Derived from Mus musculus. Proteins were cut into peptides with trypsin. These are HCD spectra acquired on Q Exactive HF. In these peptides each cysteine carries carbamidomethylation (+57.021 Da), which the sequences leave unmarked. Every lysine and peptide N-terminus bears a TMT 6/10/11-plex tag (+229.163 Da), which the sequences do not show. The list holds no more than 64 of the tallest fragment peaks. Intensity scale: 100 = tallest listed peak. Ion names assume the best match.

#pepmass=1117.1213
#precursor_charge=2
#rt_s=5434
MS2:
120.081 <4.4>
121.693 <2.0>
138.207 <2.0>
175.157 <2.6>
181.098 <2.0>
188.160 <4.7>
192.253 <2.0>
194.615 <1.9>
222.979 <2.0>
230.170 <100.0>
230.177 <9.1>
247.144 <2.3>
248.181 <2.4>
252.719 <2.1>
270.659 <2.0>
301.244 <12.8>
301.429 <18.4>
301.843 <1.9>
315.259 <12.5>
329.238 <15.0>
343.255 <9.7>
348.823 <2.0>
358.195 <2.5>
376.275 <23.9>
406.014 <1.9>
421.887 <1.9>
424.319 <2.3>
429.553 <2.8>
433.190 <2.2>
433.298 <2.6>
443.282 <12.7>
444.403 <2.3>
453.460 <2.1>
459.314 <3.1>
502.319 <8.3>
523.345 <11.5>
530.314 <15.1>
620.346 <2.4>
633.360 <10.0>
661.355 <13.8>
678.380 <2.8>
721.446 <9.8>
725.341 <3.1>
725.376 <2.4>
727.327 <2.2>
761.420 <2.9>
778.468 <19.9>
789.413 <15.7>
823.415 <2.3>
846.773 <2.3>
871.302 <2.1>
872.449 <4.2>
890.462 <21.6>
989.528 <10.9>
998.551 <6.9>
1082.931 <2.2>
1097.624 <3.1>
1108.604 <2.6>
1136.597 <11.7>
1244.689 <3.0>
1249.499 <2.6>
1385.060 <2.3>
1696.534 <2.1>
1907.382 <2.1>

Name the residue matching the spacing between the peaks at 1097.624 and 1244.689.
Spacing 147.065 -> phenylalanine (F), residue mass 147.068.

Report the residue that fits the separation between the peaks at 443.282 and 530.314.
Spacing 87.032 -> serine (S), residue mass 87.032.

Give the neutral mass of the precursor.
A neutral mass of 2232.228 Da follows from (m/z − 1.00728) × 2.

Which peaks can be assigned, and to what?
{"y(1) +K": 376.275, "y(2) +F": 523.345, "y(4) +PT": 721.446, "y(5) +G": 778.468, "y(7) +GY": 998.551, "y(8) +V": 1097.624, "y(9) +F": 1244.689, "b(1) +V": 329.238, "b(2) +N": 443.282, "b(3) +S": 530.314, "b(4) +M": 661.355, "b(5) +Q": 789.413, "b(6) +T": 890.462, "b(7) +V": 989.528, "b(8) +F": 1136.597, "b(6)-H2O": 872.449, "a(1)": 301.244, "a(3)": 502.319, "a(4)": 633.360, "a(5)": 761.420, "p-NH3 2+": 1108.604, "int(VF)": 247.144, "immonium F": 120.081, "cleaved tag": 230.170}

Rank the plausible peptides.
1. VNSMQTVFVGYGPTFK (prob. 90%)